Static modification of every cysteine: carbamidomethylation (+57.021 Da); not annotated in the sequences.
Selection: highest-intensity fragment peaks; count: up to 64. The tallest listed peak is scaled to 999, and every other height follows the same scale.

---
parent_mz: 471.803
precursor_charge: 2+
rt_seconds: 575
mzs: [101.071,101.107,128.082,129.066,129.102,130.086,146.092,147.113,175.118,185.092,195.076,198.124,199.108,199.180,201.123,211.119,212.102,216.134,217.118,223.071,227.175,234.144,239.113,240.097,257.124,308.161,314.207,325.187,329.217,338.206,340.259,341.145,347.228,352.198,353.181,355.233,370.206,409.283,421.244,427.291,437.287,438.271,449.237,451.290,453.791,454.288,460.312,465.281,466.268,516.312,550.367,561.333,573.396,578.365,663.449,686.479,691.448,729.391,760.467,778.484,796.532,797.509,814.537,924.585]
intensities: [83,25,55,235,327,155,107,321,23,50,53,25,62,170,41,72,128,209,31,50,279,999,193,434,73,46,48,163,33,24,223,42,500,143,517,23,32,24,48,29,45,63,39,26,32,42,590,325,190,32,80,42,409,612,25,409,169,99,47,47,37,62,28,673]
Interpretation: QQLLLISK
Est. probability: 0.99
Runners-up: none in contention
Modified residues: none; Calculated monoisotopic mass: 941.5910 Da; Share of listed intensity explained: 76%; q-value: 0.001; Precursor neutral mass: 941.591 Da; Stretches of unproven order: none
Assigned peaks: 101.071 is a1 | 101.107 is imm. K | 129.102 is y1-H2O | 130.086 is y1-NH3 | 147.113 is y1 | 199.180 is int(LL-CO) | 201.123 is int(IS) | 216.134 is y2-H2O | 217.118 is y2-NH3 | 227.175 is int(LL) | 234.144 is y2 | 239.113 is b2-H2O | 240.097 is b2-NH3 | 257.124 is b2 | 314.207 is int(LIS) | 329.217 is y3-H2O | 340.259 is int(LLL) | 347.228 is y3 | 352.198 is b3-H2O | 353.181 is b3-NH3 | 355.233 is int(QLL) | 370.206 is b3 | 427.291 is int(LLIS) | 460.312 is y4 | 465.281 is b4-H2O | 466.268 is b4-NH3 | 573.396 is y5 | 578.365 is b5-H2O | 686.479 is y6 | 691.448 is b6-H2O | 778.484 is b7-H2O | 796.532 is y7-H2O | 797.509 is y7-NH3 | 814.537 is y7

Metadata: Cell line proteomes, likely fractionated for deep coverage and in part stable isotope labelled; LC-MS/MS on Orbitrap Fusion Lumos; reprocessed with MaxQuant. The proteins had been digested by trypsin. Acquisition instrument: Orbitrap Fusion Lumos.